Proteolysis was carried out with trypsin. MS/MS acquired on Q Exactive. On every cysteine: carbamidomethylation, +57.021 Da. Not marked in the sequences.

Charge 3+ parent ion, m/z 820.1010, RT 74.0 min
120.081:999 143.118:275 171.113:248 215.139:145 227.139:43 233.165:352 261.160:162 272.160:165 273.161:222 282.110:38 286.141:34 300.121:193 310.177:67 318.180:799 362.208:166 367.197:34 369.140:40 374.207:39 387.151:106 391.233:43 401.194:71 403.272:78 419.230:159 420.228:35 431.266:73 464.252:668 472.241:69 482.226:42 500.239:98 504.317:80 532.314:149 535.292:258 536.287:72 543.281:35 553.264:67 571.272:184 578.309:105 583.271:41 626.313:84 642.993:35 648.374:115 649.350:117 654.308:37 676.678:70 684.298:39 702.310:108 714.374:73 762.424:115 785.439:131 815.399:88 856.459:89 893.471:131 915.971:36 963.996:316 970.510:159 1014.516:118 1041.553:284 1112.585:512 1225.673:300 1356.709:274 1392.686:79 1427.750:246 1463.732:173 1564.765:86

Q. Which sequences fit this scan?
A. GIFITPSDSLAMLAANAHLAPGYK (confident, 99%)

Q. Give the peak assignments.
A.
- 120.08: imm(F)
- 143.12: a2
- 171.11: b2
- 215.14: int. IT
- 233.17: int. IF-CO
- 261.16: int. IF
- 272.16: int. SLA
- 282.11: int. PSD-H2O
- 286.14: int. TPS
- 300.12: int. PSD
- 310.18: y2
- 318.18: b3
- 362.21: int. FIT
- 367.20: y3
- 387.15: int. PSDS
- 403.27: a4
- 420.23: y8-NH3(2+)
- 431.27: b4
- 464.25: y4
- 500.24: int. PSDSL
- 504.32: a5
- 532.31: b5
- 535.29: y5
- 571.27: int. PSDSLA
- 648.37: y6
- 714.37: y14(2+)
- 785.44: y7
- 856.46: y8
- 964.00: y19(2+)
- 970.51: y9
- 1014.52: y20(2+)
- 1041.55: y10
- 1112.59: y11
- 1225.67: y12
- 1356.71: y13
- 1427.75: y14

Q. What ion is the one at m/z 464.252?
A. The peak at m/z 464.252 is assigned to y4, which represents the last 4 residues (PGYK), charge 1+.

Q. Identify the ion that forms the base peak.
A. What appears at m/z 120.081 is imm(F), namely the immonium ion of phenylalanine.

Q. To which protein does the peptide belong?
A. phosphoglucomutase (alpha-D-glucose-1,6-bisphosphate-dependent) (pgm, Q57FV8), residues 289 to 312.

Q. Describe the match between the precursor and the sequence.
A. Taking 820.0981 as the calculated m/z, the error equals +3.5 ppm.